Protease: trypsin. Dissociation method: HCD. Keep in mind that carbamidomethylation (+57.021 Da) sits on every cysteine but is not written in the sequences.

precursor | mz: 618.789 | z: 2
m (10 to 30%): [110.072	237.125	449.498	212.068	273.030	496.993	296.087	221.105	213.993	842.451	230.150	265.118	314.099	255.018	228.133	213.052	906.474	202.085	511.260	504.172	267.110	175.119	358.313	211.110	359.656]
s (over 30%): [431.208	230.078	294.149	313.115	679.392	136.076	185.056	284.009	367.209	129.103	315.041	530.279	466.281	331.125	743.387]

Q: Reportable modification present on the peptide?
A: Yep: oxidation on M9.

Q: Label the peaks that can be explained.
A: 294.149: y2 +M(+15.99)K, 431.208: y3 +H, 530.279: y4 +V, 743.387: y6 +NV, 230.078: b2 +DN, 331.125: b3 +T, 129.103: y1-H2O, 230.150: y2-CH4SO, 367.209: y3-CH4SO, 466.281: y4-CH4SO, 679.392: y6-CH4SO, 842.451: y7-CH4SO, 212.068: b2-H2O, 213.052: b2-NH3, 313.115: b3-H2O, 314.099: b3-NH3, 202.085: a2, 237.125: int TY-CO, 265.118: int TY, 110.072: immonium H, 136.076: immonium Y

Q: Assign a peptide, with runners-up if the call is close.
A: DNTYNVVHM(+15.99)K (prob. 99%)